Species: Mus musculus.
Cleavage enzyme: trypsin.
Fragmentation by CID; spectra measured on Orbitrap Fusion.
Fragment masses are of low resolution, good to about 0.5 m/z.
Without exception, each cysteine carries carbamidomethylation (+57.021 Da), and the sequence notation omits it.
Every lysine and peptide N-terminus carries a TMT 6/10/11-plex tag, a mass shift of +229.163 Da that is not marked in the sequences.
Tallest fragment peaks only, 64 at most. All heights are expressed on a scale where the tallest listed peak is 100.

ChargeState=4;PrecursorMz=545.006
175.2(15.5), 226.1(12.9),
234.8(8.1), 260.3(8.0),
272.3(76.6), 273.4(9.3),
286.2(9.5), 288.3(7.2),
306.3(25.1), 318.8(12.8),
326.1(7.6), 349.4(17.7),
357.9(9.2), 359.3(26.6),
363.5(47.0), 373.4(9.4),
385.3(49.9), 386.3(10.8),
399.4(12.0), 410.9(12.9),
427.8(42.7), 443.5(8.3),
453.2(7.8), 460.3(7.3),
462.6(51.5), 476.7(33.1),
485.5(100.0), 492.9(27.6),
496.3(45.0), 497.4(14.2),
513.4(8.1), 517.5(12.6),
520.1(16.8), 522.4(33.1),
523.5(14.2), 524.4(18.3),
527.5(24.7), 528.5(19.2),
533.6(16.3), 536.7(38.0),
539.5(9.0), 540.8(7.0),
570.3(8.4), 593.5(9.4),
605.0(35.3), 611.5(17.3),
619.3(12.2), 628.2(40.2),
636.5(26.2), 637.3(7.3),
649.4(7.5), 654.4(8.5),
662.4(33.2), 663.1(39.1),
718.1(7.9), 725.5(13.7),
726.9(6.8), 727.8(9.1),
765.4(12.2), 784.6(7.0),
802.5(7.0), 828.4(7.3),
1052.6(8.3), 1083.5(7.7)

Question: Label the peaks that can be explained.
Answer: y1 +R (175.2) | y2 +P (272.3) | y3 +L (385.3) | y4 +H (522.4) | y5 +N (636.5) | y5++ (318.8) | y6 +E (765.4) | y8++ +SA (462.6) | y9++ +D (520.1) | y11++ +LG (605.0) | y12++ +D (662.4) | y13++ +E (726.9) | b1 +E (359.3) | b2 +H (496.3) | b3 +D (611.5) | b3++ (306.3) | b4 +N (725.5) | b4++ (363.5) | b5++ +E (427.8) | b6++ +D (485.5) | b8++ +LG (570.3) | b9++ +D (628.2) | b13++ (828.4) | y8-H2O++ (453.2) | y10-H2O++ (539.5) | y13-H2O++ (718.1) | y3 iso1 (386.3) | b2 iso1 (497.4) | y4 iso1 (523.5) | y5 iso1 (637.3)

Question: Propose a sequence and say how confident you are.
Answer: EHDNEDLGDSAENHLPR 0.99